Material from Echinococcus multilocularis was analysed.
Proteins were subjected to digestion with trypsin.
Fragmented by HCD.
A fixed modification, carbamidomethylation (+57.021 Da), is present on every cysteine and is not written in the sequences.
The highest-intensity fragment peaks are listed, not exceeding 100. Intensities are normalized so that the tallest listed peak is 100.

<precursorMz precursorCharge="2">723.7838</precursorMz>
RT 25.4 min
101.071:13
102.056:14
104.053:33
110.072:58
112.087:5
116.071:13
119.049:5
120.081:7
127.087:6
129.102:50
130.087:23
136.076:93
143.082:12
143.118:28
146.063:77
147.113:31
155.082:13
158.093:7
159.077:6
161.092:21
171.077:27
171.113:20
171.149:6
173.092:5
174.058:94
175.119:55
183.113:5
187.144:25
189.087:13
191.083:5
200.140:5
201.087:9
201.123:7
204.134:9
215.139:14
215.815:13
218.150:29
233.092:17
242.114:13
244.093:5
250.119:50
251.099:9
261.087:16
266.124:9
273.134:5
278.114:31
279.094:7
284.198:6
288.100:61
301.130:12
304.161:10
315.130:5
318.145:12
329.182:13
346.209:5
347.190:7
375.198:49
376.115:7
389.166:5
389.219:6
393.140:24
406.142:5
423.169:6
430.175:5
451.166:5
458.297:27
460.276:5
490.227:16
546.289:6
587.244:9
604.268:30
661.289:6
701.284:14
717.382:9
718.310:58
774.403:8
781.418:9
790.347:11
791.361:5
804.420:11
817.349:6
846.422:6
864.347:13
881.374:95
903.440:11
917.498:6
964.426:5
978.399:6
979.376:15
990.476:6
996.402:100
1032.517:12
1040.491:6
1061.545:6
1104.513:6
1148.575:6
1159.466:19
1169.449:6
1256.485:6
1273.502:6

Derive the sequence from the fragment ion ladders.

Given a precursor m/z of 723.7838 and a charge of 2+, the neutral mass equals 1445.553 Da.

Stepping through the y ions from the C-terminus, beginning from water plus a proton (19.018):
y1 175.119: +156.101 = R
y2 304.161: +129.042 = E
y3 375.198: +71.037 = A
y4 490.227: +115.029 = D
y5 604.268: +114.041 = N
y6 718.310: +114.042 = N
y7 881.374: +163.064 = Y
y8 996.402: +115.028 = D
y9 1159.466: +163.064 = Y
y10 1273.502: +114.036 = N
The last y ion falls 173.06 short of MH+, which corresponds to M with the terminal +42.01

The b-ion series, read from the N-terminus, with a start of 1.007 (one proton):
b1 174.058: +173.051 = M with the terminal +42.01
b2 288.100: +114.042 = N
b3 451.166: +163.066 = Y

The matched sequence, [Acetyl]-MNYDYNNDAER, has a theoretical mass of 1445.552 Da.

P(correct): 99%
Fragment matches: 102.06 Imm-E | 104.05 Imm-M | 112.09 Imm-R-NH3 | 136.08 Imm-Y | 146.06 a1 | 158.09 y1-NH3 | 173.09 int AE-CO | 174.06 b1 | 175.12 y1 | 201.09 int AE | 250.12 int NY-CO | 278.11 int NY | 288.10 b2 | 304.16 y2 | 375.20 y3 | 393.14 int NYD | 423.17 a3 | 451.17 b3 | 490.23 y4 | 587.24 y5-NH3 | 604.27 y5 | 701.28 y6-NH3 | 718.31 y6 | 864.35 y7-NH3 | 881.37 y7 | 978.40 y8-H2O | 979.38 y8-NH3 | 996.40 y8 | 1159.47 y9 | 1256.49 y10-NH3 | 1273.50 y10
Looks chimeric with: GLESGSLSGSDPTLK (2+), giving 147.11 y1 | 171.11 b2 | 458.30 y4 | 717.38 y7 | 917.50 y9 | 1061.55 y11 | 1148.58 y12